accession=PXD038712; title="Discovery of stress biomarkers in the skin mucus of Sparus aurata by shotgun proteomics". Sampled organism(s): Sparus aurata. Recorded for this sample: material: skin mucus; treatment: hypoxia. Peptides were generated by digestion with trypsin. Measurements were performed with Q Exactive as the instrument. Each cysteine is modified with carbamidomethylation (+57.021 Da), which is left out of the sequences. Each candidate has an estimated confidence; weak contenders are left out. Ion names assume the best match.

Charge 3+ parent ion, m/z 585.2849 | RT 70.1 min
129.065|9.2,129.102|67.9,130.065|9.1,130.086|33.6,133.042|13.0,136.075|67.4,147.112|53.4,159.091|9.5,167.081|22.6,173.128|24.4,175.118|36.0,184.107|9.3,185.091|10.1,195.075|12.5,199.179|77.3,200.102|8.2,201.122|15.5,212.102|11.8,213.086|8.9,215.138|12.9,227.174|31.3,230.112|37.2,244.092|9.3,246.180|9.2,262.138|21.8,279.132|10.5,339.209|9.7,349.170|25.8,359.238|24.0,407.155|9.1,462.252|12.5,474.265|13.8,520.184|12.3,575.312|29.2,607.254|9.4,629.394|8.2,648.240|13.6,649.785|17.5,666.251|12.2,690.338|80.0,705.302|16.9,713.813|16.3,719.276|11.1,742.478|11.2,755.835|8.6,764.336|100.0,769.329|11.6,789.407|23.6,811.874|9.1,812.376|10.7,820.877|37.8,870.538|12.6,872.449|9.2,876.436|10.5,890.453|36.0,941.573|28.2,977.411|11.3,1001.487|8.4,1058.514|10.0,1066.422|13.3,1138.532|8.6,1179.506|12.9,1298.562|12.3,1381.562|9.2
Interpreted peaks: y1 +K (147.112); y2 +D (262.138); y3 +S (349.170); y4 +L (462.252); y7 +REE (876.436); y9 +FD (1138.532); y10 +C (1298.562); y10++ (649.785); y11++ +Q (713.813); y12++ +T (764.336); y13++ +L (820.877); b2 +IL (227.174); y1-H2O (129.102); y1-NH3 (130.086); y11-NH3++ (705.302); y13-H2O++ (811.874); a2 (199.179); imm C(cam) (133.042); y13-H2O++ 13C (812.376)
Candidates, best first: {"ILTQCFDREELSDK": "confident, 99%"}
PTMs: only the fixed ones
Molecular formula: C74H120N20O27S
Monoisotopic mass: 1752.8352 Da
Matched intensity: 43%
Bond coverage: 10 of 13
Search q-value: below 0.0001
Organism: Sparus aurata
Another precursor seems to contribute: QMYDQAQTVDTDALR, 3+, precursor 585.61. Ions: y1 (175.118); y3 (359.238); y4 (474.265); y5 (575.312); b5 (666.251); y6 (690.338); y7 (789.407); y8 (890.453)